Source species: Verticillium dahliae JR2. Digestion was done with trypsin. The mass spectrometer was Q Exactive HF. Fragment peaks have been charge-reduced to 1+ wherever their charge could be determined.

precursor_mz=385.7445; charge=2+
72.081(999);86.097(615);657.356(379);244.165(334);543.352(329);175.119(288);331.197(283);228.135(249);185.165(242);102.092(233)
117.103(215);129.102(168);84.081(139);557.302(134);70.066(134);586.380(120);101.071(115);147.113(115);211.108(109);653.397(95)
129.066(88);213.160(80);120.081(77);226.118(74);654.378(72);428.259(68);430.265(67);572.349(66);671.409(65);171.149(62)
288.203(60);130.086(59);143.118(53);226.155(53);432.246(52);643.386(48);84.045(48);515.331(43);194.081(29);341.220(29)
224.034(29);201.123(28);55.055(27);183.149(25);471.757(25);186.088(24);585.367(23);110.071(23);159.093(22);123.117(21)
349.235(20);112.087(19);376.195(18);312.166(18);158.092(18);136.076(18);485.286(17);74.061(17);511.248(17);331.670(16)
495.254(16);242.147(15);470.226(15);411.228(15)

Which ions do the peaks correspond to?
147.113 y1 +K; 244.165 y2 +P; 331.197 y3 +S; 430.265 y4 +V; 543.352 y5 +L; 671.409 y6 +Q; 228.135 b2 +VQ; 341.220 b3 +L; 129.102 y1-H2O; 130.086 y1-NH3; 226.155 y2-H2O; 653.397 y6-H2O; 654.378 y6-NH3; 211.108 b2-NH3; 185.165 internal LV-CO; 213.160 internal LV; 70.066 imm(P); 72.081 imm(V); 84.045 imm(Q-NH3); 84.081 imm(K-NH3); 86.097 imm(L/I); 101.071 imm(Q)

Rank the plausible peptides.
VQLVSPK [high, 90%]

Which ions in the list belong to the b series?
b2 and b3.

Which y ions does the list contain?
y1, y2, y3, y4, y5 and y6.

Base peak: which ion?
mz=72.081; ion=imm(V); description=the immonium ion of valine